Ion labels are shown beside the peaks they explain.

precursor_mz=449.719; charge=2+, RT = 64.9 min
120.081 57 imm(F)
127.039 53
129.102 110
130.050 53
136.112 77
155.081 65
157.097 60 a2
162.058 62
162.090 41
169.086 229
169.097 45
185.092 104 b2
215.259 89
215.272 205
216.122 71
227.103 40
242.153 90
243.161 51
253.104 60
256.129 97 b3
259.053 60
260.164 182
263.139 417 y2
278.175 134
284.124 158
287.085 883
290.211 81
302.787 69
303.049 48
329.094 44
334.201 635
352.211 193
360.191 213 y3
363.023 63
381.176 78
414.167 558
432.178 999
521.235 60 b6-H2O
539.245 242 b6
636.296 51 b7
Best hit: SPAPGEPPF [0.95]
Calculated mass: 897.4232 Da; Matched intensity: 19%; Bond coverage: 4 of 8; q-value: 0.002; Residues whose order the peaks leave open: S1-P2, P4-E6, P8-F9

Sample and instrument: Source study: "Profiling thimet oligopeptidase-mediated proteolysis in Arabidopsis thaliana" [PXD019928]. The biological material was derived from Arabidopsis thaliana. Sample details: strain: Col-0; material: leaf (rosette); time: 6 weeks; extract: TCA/acetone extract, SCX peptide enrichment. Cleaved with trypsin. What were the spectra measured on? Q Exactive HF-X.